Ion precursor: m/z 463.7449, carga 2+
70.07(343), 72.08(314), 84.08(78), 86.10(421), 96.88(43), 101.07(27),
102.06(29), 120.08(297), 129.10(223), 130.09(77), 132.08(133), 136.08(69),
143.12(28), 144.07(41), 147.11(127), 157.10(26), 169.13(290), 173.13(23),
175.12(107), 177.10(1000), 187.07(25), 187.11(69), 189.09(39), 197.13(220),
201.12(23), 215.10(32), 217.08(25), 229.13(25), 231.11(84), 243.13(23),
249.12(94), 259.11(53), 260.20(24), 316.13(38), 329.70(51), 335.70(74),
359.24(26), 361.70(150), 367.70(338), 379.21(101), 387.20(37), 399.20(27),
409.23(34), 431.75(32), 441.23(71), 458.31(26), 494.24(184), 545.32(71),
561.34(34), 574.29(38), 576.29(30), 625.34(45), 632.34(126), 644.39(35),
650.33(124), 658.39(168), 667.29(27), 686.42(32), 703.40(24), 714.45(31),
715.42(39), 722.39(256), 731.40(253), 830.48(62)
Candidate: (cam)-FPM(ox)AFIK (45%)
Observed mass: 925.475 Da
Peak labels:
70.07(343) "imm. P", 72.08(314) "unassigned", 84.08(78) "imm. K-NH3", 86.10(421) "imm. L/I", 96.88(43) "unassigned", 101.07(27) "unassigned",
102.06(29) "unassigned", 120.08(297) "imm. F", 129.10(223) "y1-H2O", 130.09(77) "y1-NH3", 132.08(133) "unassigned", 136.08(69) "unassigned",
143.12(28) "unassigned", 144.07(41) "unassigned", 147.11(127) "y1", 157.10(26) "unassigned", 169.13(290) "unassigned", 173.13(23) "unassigned",
175.12(107) "unassigned", 177.10(1000) "a1", 187.07(25) "unassigned", 187.11(69) "unassigned", 189.09(39) "unassigned", 197.13(220) "unassigned",
201.12(23) "unassigned", 215.10(32) "unassigned", 217.08(25) "unassigned", 229.13(25) "unassigned", 231.11(84) "unassigned", 243.13(23) "unassigned",
249.12(94) "unassigned", 259.11(53) "unassigned", 260.20(24) "y2", 316.13(38) "internal PM(ox)A", 329.70(51) "y6-CH4SO²⁺", 335.70(74) "unassigned",
359.24(26) "unassigned", 361.70(150) "y6²⁺", 367.70(338) "unassigned", 379.21(101) "unassigned", 387.20(37) "unassigned", 399.20(27) "unassigned",
409.23(34) "unassigned", 431.75(32) "precursor-CH4SO²⁺", 441.23(71) "unassigned", 458.31(26) "unassigned", 494.24(184) "unassigned", 545.32(71) "unassigned",
561.34(34) "y5-CH4SO", 574.29(38) "unassigned", 576.29(30) "internal PM(ox)AFI", 625.34(45) "y5", 632.34(126) "unassigned", 644.39(35) "unassigned",
650.33(124) "unassigned", 658.39(168) "y6-CH4SO", 667.29(27) "b5", 686.42(32) "unassigned", 703.40(24) "unassigned", 714.45(31) "unassigned",
715.42(39) "unassigned", 722.39(256) "y6", 731.40(253) "unassigned", 830.48(62) "unassigned"

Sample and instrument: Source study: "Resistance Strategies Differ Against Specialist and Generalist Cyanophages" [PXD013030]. Proteins extracted in 2% SDC with sonication, reduced, alkylated and digested twice with trypsin, desalted on C18 tips; label-free reverse-phase nanoLC (180 min gradient) on a Q Exactive Plus, positive mode, top-10 HCD. Conditions of this sample: organism: Synechococcus; treatment: cyanophage infection. The protease used was trypsin. Fragmentation technique: HCD.